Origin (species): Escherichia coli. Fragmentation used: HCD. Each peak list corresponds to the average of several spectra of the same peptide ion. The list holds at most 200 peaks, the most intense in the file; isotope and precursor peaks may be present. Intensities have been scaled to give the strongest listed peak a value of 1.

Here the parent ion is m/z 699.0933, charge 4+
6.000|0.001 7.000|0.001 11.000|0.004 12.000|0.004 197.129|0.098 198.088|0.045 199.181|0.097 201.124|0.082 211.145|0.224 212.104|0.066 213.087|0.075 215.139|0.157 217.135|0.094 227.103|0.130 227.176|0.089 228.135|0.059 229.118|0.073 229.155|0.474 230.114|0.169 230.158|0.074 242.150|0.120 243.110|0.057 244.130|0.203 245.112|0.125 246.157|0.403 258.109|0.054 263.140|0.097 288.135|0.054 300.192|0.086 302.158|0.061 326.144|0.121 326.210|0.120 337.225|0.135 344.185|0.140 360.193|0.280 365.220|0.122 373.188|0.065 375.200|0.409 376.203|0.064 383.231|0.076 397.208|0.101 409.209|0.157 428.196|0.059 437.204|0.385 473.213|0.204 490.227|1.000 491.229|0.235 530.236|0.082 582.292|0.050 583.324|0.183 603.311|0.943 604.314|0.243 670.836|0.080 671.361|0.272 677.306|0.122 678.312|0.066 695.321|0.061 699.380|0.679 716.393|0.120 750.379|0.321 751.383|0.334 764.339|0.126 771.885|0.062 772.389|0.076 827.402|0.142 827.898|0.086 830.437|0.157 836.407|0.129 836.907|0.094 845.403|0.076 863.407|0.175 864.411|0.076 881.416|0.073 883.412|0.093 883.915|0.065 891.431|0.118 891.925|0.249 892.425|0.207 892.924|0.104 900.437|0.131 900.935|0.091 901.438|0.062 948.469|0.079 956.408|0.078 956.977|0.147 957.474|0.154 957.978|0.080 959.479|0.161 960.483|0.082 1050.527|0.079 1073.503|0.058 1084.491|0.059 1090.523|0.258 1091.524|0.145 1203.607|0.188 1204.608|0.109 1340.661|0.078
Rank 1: GGAGTFGFSVLQETTHLMENLLDEAR
Probability: 99%
Formula: C121H189N33O41S
Calculated monoisotopic mass: 2792.3439 Da
Bonds covered: 16 of 25
Protein: Chemotaxis protein CheA (cheA, P07363)
Species: Escherichia coli
Order taken from the database: G1-G4, T5-F8, S9-V10, A25-R26
Ions assigned:
m/z 246.16: y2
m/z 375.20: y3
m/z 490.23: y4
m/z 603.31: y5
m/z 302.16: y5++
m/z 716.39: y6
m/z 830.44: y7
m/z 959.48: y8
m/z 1090.52: y9
m/z 1203.61: y10
m/z 1340.66: y11
m/z 670.84: y11++
m/z 771.89: y13++
m/z 836.41: y14++
m/z 900.44: y15++
m/z 956.98: y16++
m/z 243.11: b4
m/z 695.32: b8
m/z 881.42: b10
m/z 1073.50: y9-NH3
m/z 827.40: y14-H2O++
m/z 891.43: y15-H2O++
m/z 891.93: y15-NH3++
m/z 948.47: y16-NH3++
m/z 326.14: b5-H2O
m/z 473.21: b6-H2O
m/z 530.24: b7-H2O
m/z 677.31: b8-H2O
m/z 764.34: b9-H2O
m/z 863.41: b10-H2O
m/z 199.18: int. LL-CO
m/z 201.12: int. LD-CO
m/z 212.10: int. AGT-H2O
m/z 227.18: int. LL
m/z 228.14: int. NL
m/z 229.12: int. LD
m/z 230.11: int. AGT
m/z 242.15: int. LQ
m/z 258.11: int. QE
m/z 300.19: int. SVL
m/z 376.20: y3 isotope
m/z 491.23: y4 isotope
m/z 604.31: y5 isotope
m/z 678.31: b8-H2O isotope
m/z 772.39: y13++ isotope
m/z 827.90: y14-H2O++ isotope
m/z 836.91: y14++ isotope
m/z 864.41: b10-H2O isotope
m/z 892.43: y15-NH3++ isotope
m/z 892.92: y15-NH3++ 2nd isotope
m/z 900.94: y15++ isotope
m/z 901.44: y15++ 2nd isotope
m/z 957.47: y16++ isotope
m/z 957.98: y16++ 2nd isotope
m/z 960.48: y8 isotope
m/z 1091.52: y9 isotope
m/z 1204.61: y10 isotope